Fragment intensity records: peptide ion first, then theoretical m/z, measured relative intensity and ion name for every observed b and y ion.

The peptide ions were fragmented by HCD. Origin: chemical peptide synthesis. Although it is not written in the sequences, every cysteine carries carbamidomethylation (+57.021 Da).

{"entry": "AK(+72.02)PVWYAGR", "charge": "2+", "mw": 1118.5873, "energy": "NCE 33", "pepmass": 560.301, "m_z": [175.119,232.140,272.160,303.178,369.213,409.216,424.724,466.241,652.320,751.389,817.424,848.441], "h": [0.176,0.044,0.402,0.076,0.019,0.020,0.046,0.154,0.423,0.090,0.018,1.000], "ann": ["y1","y2","b2","y3","b3","b6^2+","y7^2+","y4","y5","y6","b6","y7"]}

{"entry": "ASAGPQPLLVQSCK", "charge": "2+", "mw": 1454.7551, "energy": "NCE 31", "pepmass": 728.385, "m_z": [147.113,159.076,230.114,287.135,307.143,384.188,394.175,472.765,512.246,522.234,536.795,585.321,609.299,613.832,621.302,649.350,692.866,722.383,734.387,835.467,847.471,934.536,944.523,1062.594,1072.582,1169.635,1226.656,1297.693], "h": [0.078,0.089,0.031,0.112,0.046,0.030,0.164,0.051,0.059,0.187,0.007,0.070,0.008,0.044,0.228,0.007,0.005,0.016,0.143,0.012,0.055,0.019,1.000,0.003,0.030,0.092,0.035,0.011], "ann": ["y1","b2","b3","b4","y2","b5","y3","y8^2+","b6","y4","y9^2+","y10^2+","b7","y11^2+","y5","y12^2+","y13^2+","b8","y6","b9","y7","b10","y8","b11","y9","y10","y11","y12"]}

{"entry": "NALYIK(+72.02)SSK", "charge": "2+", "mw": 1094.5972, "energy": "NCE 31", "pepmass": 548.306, "m_z": [147.113,186.087,234.145,299.171,317.692,321.177,399.224,455.766,462.235,475.253,491.284,521.293,575.319,634.377,797.440,910.524,981.562], "h": [0.139,0.730,0.094,0.582,0.028,0.337,0.048,0.016,0.070,0.008,0.025,0.495,0.017,0.460,1.000,0.515,0.067], "ann": ["y1","b2","y2","b3","y5^2+","y3","y6^2+","y7^2+","b4","b8^2+","y8^2+","y4","b5","y5","y6","y7","y8"]}

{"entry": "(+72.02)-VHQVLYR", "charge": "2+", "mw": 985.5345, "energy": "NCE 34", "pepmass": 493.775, "m_z": [175.119,309.156,338.182,408.230,437.214,451.266,536.283,550.335,678.393,815.452], "h": [0.599,0.317,0.160,0.652,0.203,0.198,0.048,0.567,1.000,0.250], "ann": ["y1","b2","y2","y6^2+","b3","y3","b4","y4","y5","y6"]}